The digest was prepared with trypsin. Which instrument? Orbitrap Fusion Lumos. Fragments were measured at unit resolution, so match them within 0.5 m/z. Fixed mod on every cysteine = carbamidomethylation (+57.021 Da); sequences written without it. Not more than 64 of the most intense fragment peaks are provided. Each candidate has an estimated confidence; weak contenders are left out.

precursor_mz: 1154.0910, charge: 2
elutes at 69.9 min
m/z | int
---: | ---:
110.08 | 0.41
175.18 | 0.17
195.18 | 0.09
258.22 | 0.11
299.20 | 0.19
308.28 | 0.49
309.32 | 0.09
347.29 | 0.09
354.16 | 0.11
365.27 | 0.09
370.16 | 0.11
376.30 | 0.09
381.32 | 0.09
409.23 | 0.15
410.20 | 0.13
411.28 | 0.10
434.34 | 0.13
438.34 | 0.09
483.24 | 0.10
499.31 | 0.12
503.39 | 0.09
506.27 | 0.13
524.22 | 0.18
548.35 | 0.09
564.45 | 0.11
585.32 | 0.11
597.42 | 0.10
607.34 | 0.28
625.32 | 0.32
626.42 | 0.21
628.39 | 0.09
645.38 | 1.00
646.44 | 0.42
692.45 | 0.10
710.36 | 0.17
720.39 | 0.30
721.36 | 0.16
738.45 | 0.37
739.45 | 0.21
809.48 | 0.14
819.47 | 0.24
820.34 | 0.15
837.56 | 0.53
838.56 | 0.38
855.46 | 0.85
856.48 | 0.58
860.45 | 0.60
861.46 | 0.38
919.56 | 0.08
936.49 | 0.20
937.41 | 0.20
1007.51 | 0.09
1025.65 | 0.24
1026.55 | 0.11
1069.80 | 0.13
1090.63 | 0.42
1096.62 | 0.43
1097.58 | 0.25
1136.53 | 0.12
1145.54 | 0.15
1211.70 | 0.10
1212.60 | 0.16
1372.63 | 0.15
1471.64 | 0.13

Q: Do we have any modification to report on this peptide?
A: Modifications to report: none.

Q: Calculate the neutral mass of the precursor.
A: Neutral mass: 2306.167 Da; formula: (m/z − 1.00728) × 2.

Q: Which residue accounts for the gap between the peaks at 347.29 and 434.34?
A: The peaks are 87.05 apart, matching serine (S) with residue mass 87.03.

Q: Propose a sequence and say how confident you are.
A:
#1 LGHTDTLVVCDAGLPIPNSTAR, probability 99%

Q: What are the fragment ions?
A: y1 (175.18) | y3 (347.29) | y4 (434.34) | y5 (548.35) | y6 (645.38) | y8 (855.46) | y10 (1025.65) | y12 (1211.70) | b3 (308.28) | b4 (409.23) | b5 (524.22) | b6 (625.32) | b7 (738.45) | b8 (837.56) | b9 (936.49) | y6-NH3 (628.39) | b5-H2O (506.27) | b6-H2O (607.34) | b7-H2O (720.39) | b8-H2O (819.47) | b9-NH3 (919.56) | a4 (381.32) | a7 (710.36) | a8 (809.48) | y11 or b10 (1096.62) | immonium H (110.08) | y6+i (646.44) | b7-H2O+i (721.36) | b7+i (739.45) | b8-H2O+i (820.34) | y8+i (856.48) | y10+i (1026.55)